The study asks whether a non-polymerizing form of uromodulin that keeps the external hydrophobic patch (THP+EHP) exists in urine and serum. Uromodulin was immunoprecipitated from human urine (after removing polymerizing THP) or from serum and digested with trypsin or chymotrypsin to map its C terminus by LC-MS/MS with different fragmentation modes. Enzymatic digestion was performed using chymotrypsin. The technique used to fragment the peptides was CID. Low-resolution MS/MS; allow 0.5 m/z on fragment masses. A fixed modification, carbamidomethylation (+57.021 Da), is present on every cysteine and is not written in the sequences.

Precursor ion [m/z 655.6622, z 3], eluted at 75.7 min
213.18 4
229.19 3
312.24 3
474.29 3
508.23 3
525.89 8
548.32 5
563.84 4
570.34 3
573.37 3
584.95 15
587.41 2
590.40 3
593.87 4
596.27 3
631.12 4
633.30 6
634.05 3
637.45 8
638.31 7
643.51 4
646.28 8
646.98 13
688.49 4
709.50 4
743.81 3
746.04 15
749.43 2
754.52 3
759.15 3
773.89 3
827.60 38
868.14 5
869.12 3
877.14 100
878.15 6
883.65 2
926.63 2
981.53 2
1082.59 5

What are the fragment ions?
213.18 -> b2, 312.24 -> b3, 548.32 -> y4, 584.95 -> y15+++, 587.41 -> y10++, 590.40 -> b5, 631.12 -> y11++, 688.49 -> y12++, 709.50 -> b13++, 746.04 -> y13++, 827.60 -> y14++, 877.14 -> y15++, 926.63 -> y16++

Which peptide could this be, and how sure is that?
#1 LVVYDDSDRPSGIPERF 99%

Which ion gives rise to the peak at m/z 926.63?
What appears at m/z 926.63 is y16++, namely the last 16 residues (VVYDDSDRPSGIPERF), charge 2+.